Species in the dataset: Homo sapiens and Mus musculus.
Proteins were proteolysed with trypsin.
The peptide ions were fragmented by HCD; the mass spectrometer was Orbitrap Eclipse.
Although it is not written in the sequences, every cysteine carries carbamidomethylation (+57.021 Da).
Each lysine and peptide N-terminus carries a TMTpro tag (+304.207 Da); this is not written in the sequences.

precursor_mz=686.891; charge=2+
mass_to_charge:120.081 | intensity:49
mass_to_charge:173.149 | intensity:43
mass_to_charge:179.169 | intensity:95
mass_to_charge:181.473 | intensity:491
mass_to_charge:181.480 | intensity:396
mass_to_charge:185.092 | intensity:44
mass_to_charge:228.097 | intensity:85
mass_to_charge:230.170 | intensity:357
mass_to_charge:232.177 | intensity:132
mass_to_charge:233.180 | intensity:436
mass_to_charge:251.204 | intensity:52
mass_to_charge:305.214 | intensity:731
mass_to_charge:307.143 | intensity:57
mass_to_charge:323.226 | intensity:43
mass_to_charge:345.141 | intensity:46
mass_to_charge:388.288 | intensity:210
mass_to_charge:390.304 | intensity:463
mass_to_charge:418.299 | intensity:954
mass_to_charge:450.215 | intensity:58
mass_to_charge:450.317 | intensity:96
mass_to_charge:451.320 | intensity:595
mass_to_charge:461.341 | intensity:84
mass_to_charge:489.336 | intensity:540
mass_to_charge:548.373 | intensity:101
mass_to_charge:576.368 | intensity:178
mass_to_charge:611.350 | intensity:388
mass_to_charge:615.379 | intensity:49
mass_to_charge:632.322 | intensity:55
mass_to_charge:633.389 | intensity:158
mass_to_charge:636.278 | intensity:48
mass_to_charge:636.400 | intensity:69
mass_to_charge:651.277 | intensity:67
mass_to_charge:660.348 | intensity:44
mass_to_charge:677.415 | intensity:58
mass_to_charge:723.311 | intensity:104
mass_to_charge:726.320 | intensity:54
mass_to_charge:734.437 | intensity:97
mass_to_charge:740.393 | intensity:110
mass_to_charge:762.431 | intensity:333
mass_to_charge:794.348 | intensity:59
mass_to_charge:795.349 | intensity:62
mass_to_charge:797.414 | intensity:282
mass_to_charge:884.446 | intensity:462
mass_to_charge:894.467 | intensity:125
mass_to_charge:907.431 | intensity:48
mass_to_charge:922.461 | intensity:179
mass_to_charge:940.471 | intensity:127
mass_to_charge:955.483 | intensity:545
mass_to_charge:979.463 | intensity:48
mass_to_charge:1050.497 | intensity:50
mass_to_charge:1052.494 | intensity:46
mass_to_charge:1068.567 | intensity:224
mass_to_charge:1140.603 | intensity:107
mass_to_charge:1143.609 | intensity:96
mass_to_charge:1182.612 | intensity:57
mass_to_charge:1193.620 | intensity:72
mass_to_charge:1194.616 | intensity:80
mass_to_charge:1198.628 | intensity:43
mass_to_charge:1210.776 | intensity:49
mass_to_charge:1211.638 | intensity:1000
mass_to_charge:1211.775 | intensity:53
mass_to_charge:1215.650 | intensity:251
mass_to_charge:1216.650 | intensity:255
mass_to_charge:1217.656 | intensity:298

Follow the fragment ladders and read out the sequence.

The precursor is at m/z 686.891, its charge is 2+, and its neutral mass is 1371.767 Da.

y series (read from the C-terminus; start 19.018, water plus a proton):
y1 451.320: +432.302 = K(+304.21)
y2 611.350: +160.030 = C(+57.02)
y3 740.393: +129.043 = E
y4 797.414: +57.021 = G
y5 884.446: +87.032 = S
y6 955.483: +71.037 = A
Beyond the last y ion, up to the whole peptide (MH+): 417.29 = L/I with the terminal +304.21

b ladder (N-terminus first), start = proton (1.007):
b1 418.299: +417.292 = L/I with the terminal +304.21
b2 489.336: +71.037 = A
b3 576.368: +87.032 = S
b4 633.389: +57.021 = G
b5 762.431: +129.042 = E
b6 922.461: +160.030 = C(+57.02)
MH+ minus water minus the last b ion: 432.30 = K(+304.21)

Answer: the peptide is LASGECK, with calculated mass 1371.768 Da. The ladders do not distinguish L from I.

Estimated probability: 99%
Peak annotations: tag ion 305.214, int(ASGE) 345.141, a1+ 390.304, b1+ 418.299, y1+ 451.320, a2+ 461.341, b2+ 489.336, a3+ 548.373, b3+ 576.368, y2+ 611.350, b4-H2O+ 615.379, b4+ 633.389, a5+ 734.437, y3+ 740.393, b5+ 762.431, y4+ 797.414, y5+ 884.446, a6+ 894.467, b6+ 922.461, y6+ 955.483